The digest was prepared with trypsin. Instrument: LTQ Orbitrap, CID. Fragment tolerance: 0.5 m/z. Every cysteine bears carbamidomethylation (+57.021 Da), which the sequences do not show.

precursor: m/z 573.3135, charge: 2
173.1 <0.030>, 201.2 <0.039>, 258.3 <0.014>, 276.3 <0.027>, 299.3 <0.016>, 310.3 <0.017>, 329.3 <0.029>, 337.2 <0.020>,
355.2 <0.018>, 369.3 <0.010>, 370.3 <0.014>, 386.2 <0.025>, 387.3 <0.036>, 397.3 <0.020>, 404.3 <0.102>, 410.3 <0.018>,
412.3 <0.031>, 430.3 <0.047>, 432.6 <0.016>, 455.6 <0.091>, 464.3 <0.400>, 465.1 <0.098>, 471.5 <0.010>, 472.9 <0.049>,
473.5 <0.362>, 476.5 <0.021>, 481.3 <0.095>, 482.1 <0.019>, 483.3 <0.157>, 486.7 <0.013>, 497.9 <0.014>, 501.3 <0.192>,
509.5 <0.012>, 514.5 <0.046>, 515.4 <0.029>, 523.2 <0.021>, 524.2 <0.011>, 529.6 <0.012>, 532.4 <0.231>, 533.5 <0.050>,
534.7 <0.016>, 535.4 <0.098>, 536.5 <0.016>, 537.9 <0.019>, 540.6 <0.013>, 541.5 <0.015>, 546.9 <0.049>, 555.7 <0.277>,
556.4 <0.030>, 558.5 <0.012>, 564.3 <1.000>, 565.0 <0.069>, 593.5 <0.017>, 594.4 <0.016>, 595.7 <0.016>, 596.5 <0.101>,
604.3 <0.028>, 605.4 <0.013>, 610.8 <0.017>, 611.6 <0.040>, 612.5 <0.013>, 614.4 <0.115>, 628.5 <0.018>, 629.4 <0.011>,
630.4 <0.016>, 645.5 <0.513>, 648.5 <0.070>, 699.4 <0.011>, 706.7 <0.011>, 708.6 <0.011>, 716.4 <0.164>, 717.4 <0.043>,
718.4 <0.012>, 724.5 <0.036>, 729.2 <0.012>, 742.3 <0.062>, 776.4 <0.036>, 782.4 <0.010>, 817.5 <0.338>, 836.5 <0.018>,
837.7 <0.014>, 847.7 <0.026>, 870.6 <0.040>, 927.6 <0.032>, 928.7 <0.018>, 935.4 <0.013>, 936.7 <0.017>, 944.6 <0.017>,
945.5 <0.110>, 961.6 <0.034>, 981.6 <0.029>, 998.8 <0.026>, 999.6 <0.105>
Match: SLQTALQQEK, 99%
Modified residues: none
Calculated monoisotopic mass: 1144.6088 Da
Error: +3.2 ppm
Intensity explained: 71%
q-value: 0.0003
Peak assignments:
mz,ion
564.3,prec-H2O(2+)
645.5,y5
464.3,y8-H2O(2+)
473.5,y8(2+)
817.5,y7
532.4,y4
501.3,b5
716.4,y6
483.3,b5-H2O
614.4,b6
945.5,y8
999.6,b9
404.3,y3
596.5,b6-H2O
742.3,b7
533.5,y4 M+1
430.3,b4
717.4,y6 M+1
870.6,b8
201.2,b2
387.3,y3-NH3
724.5,b7-H2O
927.6,y8-H2O
412.3,b4-H2O
173.1,a2
329.3,b3
981.6,b9-H2O
276.3,y2
386.2,y3-H2O
928.7,y8-H2O M+1